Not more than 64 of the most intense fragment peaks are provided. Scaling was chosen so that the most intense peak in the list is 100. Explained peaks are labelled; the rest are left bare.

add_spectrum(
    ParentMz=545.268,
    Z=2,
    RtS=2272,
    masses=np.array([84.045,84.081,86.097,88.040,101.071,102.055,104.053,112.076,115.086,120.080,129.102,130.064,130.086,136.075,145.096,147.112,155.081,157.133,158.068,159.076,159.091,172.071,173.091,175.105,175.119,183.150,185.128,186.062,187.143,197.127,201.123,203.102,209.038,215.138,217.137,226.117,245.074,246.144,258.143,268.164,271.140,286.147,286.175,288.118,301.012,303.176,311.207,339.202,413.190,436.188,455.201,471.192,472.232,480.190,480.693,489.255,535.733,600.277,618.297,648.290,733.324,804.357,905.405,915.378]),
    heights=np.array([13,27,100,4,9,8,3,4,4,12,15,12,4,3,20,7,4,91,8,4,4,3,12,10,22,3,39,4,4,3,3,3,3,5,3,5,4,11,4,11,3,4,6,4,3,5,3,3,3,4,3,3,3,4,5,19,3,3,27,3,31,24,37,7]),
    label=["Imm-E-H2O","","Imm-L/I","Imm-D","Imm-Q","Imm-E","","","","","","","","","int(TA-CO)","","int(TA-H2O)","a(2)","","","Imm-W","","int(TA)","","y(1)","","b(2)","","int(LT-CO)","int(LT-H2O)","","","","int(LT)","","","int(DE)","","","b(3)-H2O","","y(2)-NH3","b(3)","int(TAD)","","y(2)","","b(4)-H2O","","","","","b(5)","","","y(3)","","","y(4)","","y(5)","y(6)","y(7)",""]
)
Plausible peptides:
- ALTADEWQR | almost certain
Intensity explained: 72%
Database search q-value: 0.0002
Protein: Putative Proteasome, alpha subunit (NITMOv2_0804, A0A0K2G8P9)
Species: Nitrospira moscoviensis
Order not shown by the fragments: A1-L2

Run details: This sample is of Nitrospira moscoviensis origin. Deep discovery proteomics of the nitrite-oxidizing bacterium Nitrospira moscoviensis grown on nitrite in a membrane bioreactor, to confirm expression of a genome-scale metabolic model. A soluble/whole-cell protein digest was split into 8 high pH reversed-phase fractions, and a membrane protein fraction was digested with five protease schemes; each was injected in duplicate. Conditions of this sample: run type: fraction series; strain: M-1; genome: NZ_CP011801.1; material: cells; medium: NOB mineral salts medium with nitrite; setting: membrane bioreactor, steady state; extract: soluble protein fraction, high pH reversed-phase fractionated; fraction: high pH fraction 2. Protease used: trypsin. Instrument for these spectra: Q Exactive.